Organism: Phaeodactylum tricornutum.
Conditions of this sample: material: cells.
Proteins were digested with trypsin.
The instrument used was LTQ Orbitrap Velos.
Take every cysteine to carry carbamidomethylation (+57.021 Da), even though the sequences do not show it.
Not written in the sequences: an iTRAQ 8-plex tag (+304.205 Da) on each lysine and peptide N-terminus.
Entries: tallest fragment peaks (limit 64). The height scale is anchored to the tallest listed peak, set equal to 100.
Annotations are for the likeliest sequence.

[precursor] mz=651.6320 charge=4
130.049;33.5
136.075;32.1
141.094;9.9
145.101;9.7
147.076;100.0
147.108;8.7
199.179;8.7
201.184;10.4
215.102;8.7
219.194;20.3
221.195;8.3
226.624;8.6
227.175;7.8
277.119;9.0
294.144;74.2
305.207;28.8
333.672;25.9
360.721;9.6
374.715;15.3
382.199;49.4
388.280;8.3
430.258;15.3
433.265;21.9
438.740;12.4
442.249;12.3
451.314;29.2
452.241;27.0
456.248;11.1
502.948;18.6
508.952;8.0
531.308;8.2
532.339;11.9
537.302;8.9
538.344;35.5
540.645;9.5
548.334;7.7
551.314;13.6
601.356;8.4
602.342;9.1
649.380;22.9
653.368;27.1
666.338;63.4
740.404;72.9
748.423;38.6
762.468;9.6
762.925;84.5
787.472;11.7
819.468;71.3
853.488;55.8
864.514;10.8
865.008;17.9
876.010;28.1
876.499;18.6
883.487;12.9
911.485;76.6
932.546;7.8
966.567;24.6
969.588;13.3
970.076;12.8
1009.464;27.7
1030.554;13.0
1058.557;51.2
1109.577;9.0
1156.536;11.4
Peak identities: 451.314 y1 +K | 538.344 y2 +S | 653.368 y3 +N(+0.98) | 740.404 y4 +S | 853.488 y5 +I | 966.567 y6 +I | 864.514 y10^2+ | 969.588 y12^2+ +PL | 452.241 b1 +M(+15.99) | 551.314 b2 +V | 666.338 b3 +D | 762.925 b8^2+ | 819.468 b9^2+ +I | 876.010 b10^2+ +I | 932.546 b11^2+ +I | 602.342 b3-CH4SO | 649.380 int TDK | 865.008 y10^2+ isotope
Match: M(+15.99)VDPLTDKIIISN(+0.98)SK (prob. 0.99)
Chemical formula: C94[13C]21H199N26[15N]3O35S | Cleavages seen: 11 of 14 | Source protein: Uncharacterized protein (PHATRDRAFT_47667, B7G4H1) | Organism: Phaeodactylum tricornutum | Neutral mass: 2602.499 Da